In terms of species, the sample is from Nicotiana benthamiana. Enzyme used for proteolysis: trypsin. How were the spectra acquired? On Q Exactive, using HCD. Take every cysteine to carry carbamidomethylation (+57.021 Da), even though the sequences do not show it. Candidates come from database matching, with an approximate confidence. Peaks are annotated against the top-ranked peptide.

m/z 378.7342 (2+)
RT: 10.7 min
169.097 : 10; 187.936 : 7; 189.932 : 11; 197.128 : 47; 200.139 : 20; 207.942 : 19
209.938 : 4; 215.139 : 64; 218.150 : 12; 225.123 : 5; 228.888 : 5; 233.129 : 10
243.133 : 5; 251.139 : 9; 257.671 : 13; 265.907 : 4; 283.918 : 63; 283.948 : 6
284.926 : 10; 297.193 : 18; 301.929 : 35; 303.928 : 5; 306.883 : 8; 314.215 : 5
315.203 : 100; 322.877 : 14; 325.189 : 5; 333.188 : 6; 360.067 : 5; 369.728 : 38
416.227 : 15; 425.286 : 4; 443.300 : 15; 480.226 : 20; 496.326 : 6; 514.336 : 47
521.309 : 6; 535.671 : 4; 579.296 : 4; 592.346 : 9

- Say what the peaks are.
  218.15 is y2; 315.20 is y3; 443.30 is y4; 514.34 is y5; 257.67 is y5++; 314.22 is y6++; 243.13 is b2; 200.14 is y2-H2O; 297.19 is y3-H2O; 425.29 is y4-H2O; 225.12 is b2-H2O; 521.31 is b5-H2O; 592.35 is b6-H2O; 215.14 is a2; 369.73 is precursor-H2O++; 169.10 is internal-PA

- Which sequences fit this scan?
  1) EIAKPAK (high)